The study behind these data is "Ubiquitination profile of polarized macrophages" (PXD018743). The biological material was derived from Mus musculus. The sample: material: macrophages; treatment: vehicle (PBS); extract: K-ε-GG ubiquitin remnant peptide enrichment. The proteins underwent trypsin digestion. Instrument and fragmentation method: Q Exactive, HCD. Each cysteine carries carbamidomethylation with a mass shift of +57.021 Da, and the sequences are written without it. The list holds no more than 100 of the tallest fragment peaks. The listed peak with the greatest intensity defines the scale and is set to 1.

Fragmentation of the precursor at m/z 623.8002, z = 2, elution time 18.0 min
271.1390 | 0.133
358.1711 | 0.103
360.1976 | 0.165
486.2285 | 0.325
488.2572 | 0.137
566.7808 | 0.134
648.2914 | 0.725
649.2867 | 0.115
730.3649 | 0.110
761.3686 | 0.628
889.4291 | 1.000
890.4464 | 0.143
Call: DK[GG]QICQGQR (prob. 0.99)
PTMs: a diglycine remnant of ubiquitin on K2
Elemental formula: C48H83N19O18S
Theoretical neutral mass: 1245.5884 Da
Precursor error: -2.1 ppm
Bond coverage: 5 of 8
Source protein: All-trans retinoic acid-induced differentiation factor (Atraid, Q6PGD0)
Residues: 139-147
Species: Mus musculus
Precursor neutral mass: 1245.586 Da
Order taken from the database: D1-K2, G7-R9
Fragment annotation: 889.4291 (y7), 648.2914 (y5), 761.3686 (y6), 486.2285 (b3), 360.1976 (y3), 488.2572 (y4), 358.1711 (b2)